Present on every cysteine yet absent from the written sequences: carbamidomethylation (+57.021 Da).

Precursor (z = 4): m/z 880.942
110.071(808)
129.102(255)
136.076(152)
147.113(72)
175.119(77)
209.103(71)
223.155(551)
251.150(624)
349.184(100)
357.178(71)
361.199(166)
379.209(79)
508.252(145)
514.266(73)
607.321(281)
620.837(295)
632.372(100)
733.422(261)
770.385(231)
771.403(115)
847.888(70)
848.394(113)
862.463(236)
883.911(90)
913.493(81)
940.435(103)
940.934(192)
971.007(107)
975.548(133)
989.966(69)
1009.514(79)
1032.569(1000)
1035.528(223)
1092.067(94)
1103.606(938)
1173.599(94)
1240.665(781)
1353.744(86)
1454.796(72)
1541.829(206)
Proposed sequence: HLQEVYKEM[Oxidation]YLEDANVSTIHAGLETGIISSR picked at isotope +1 (90%)
Modified residues: oxidation on M9 | Monoisotopic mass: 3518.7351 Da | Measured neutral mass: 3519.739 Da (M+1 peak) | Order not shown by the fragments: H1-L2, K7-E8, A14-N15, G26-I28
Peak annotations: [(110.071, "imm. H"), (136.076, "imm. Y"), (175.119, "y(1)"), (209.103, "internal-HA"), (223.155, "a(2)"), (251.150, "b(2)"), (349.184, "y(3)"), (357.178, "internal-QEV"), (361.199, "b(3)-18"), (379.209, "b(3)"), (508.252, "b(4)"), (514.266, "b(8)^2"), (607.321, "b(5)"), (620.837, "y(12)^2"), (632.372, "y(6)"), (733.422, "y(7)"), (770.385, "b(6)"), (847.888, "b(13)^2"), (848.394, "b(13)^2 M+1"), (862.463, "y(8)"), (913.493, "y(18)^2"), (940.435, "b(15)^2"), (940.934, "b(15)^2 M+1"), (971.007, "y(19)^2"), (975.548, "y(9)"), (989.966, "b(16)^2"), (1009.514, "b(8)-18"), (1032.569, "y(10)"), (1035.528, "y(20)^2"), (1092.067, "y(21)^2"), (1103.606, "y(11)"), (1173.599, "y(22)^2"), (1240.665, "y(12)"), (1353.744, "y(13)"), (1454.796, "y(14)"), (1541.829, "y(15)")]

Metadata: Sample from Borreliella burgdorferi. Experimental condition: run type: fraction series; strain: B31-5A4; extract: total proteome, high pH reversed-phase fractionation; fraction: fraction 6.